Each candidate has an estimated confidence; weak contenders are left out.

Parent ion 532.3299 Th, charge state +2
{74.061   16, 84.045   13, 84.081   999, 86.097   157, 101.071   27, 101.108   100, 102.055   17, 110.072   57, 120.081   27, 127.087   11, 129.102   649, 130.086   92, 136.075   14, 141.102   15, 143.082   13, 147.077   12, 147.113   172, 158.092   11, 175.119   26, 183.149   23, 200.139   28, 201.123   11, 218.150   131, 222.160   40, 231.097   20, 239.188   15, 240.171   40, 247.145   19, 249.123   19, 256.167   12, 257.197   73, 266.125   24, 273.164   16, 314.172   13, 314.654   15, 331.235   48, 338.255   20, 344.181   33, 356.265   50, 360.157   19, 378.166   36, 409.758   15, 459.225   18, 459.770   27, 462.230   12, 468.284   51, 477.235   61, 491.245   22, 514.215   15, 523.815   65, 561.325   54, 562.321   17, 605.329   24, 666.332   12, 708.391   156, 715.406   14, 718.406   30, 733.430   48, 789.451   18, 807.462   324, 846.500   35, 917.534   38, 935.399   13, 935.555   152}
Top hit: KKVFTEIAK [confident]
PTMs: none
Calculated mass: 1062.6437 Da
Bonds covered: 7 of 8
Taxon: Anaerostipes caccae
Order not fixed by the main ion series: T5-E6
Fragment assignments: 84.081 [immonium K-NH3] | 129.102 [y1-H2O] | 807.462 [y7] | 147.113 [y1] | 86.097 [immonium L/I] | 708.391 [y6] | 935.555 [y8] | 218.150 [y2] | 101.108 [a1] | 130.086 [y1-NH3] | 257.197 [b2] | 523.815 [precursor-NH3^2] | 477.235 [VFTE internal] | 561.325 [y5] | 468.284 [y8^2] | 356.265 [b3] | 733.430 [b6] | 331.235 [y3] | 240.171 [b2-NH3] | 378.166 [FTE internal] | 846.500 [b7] | 344.181 [TEI internal] | 200.139 [y2-H2O] | 459.770 [y8-NH3^2] | 120.081 [immonium F] | 231.097 [TE internal] | 338.255 [b3-H2O] | 360.157 [FTE-H2O internal] | 249.123 [FT internal] | 247.145 [VF internal] | 789.451 [y7-H2O] | 102.055 [immonium E] | 74.061 [immonium T] | 239.188 [b2-H2O] | 715.406 [b6-H2O] | 84.045 [immonium E-H2O] | 314.172 [EIA internal] | 201.123 [y2-NH3]

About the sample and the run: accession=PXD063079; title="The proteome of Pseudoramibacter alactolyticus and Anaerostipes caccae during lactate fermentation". Species in the dataset: Anaerostipes caccae and Pseudoramibacter alactolyticus. Sample conditions: material: cells; time: mid-exponential phase. Proteins were cut into peptides with trypsin. Spectra from Q Exactive, fragmentation method HCD.